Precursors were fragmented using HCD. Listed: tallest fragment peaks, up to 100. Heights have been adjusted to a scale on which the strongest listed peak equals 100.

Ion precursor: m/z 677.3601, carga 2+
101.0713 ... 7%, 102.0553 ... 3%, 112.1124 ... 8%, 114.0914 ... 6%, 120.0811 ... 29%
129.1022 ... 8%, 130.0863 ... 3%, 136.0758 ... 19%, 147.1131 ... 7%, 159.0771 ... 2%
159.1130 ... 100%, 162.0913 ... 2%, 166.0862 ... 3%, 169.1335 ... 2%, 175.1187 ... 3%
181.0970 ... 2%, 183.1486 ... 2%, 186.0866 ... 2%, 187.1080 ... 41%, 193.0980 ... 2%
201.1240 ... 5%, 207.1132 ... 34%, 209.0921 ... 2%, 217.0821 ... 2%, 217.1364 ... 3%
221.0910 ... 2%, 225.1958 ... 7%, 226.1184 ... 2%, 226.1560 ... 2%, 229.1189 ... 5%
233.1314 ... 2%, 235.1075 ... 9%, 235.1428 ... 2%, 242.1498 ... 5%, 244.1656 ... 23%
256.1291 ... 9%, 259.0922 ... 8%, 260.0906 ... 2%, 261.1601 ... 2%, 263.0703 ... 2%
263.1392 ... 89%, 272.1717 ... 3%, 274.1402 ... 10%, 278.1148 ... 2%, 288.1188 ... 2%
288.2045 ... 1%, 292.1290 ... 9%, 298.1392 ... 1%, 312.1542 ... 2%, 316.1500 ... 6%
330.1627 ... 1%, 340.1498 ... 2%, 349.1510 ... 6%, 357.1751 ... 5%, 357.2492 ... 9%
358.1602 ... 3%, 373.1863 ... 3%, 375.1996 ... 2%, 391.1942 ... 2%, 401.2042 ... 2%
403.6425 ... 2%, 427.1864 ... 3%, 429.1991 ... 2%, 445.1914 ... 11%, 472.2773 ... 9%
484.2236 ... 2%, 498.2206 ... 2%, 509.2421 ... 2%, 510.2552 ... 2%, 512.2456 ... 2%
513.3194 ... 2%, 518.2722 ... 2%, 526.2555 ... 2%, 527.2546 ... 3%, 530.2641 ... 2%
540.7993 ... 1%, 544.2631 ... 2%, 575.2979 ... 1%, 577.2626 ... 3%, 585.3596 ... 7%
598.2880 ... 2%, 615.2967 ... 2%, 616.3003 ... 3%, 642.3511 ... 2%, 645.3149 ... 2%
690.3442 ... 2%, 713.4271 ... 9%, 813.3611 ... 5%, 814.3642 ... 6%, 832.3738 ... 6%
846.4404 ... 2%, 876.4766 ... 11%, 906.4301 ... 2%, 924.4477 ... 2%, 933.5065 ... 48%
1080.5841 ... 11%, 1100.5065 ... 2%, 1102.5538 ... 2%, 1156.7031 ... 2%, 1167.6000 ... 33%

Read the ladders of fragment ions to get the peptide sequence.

A precursor at m/z 677.3601 with charge 2+ means a neutral mass of 1352.706 Da.

From the C-terminus, the y series, with water plus one proton (19.018) as its origin:
y1 147.1131: +128.0953 = K
y2 244.1656: +97.0525 = P
y3 357.2492: +113.0836 = L/I
y4 472.2773: +115.0281 = D
y5 585.3596: +113.0823 = L/I
y6 713.4271: +128.0675 = Q
y7 876.4766: +163.0495 = Y
y8 933.5065: +57.0299 = G
y9 1080.5841: +147.0776 = F
y10 1167.6000: +87.0159 = S
Mass difference, last y ion to MH+: 186.11 = tentatively S + V, order unknown

b ladder, starting at 1.007 for a proton, read from the N-terminus:
b2 187.1080: +186.1007 = tentatively S + V, order unknown
b3 274.1402: +87.0322 = S

Result: [186.1007]SFGYQLDLPK, incomplete where a mass is shown. L stands for leucine or isoleucine, which have the same mass.

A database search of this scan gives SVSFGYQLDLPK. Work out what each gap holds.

186.1007 Da is SV, whose residues add up to 186.100.
Peptide mass: 1352.698 Da (calculated).

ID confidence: near certain, 99%
Fragment matches:
  159.1130 a2
  933.5065 y8
  187.1080 b2
  207.1132 internal SF-CO
  1167.6000 y10
  120.0811 immonium F
  244.1656 y2
  136.0758 immonium Y
  1080.5841 y9
  876.4766 y7
  274.1402 b3
  256.1291 b3-H2O
  713.4271 y6
  292.1290 internal YQ
  235.1075 internal SF
  472.2773 y4
  357.2492 y3
  129.1022 y1-H2O
  147.1131 y1
  101.0713 immonium Q
  585.3596 y5
  349.1510 internal GYQ
  229.1189 internal LD
  242.1498 internal QL
  357.1751 internal QLD
  201.1240 internal LD-CO
  130.0863 y1-NH3
  193.0980 internal GY-CO
  221.0910 internal GY
  226.1560 y2-H2O
  540.7993 y9 2+
  575.2979 y10-H2O 2+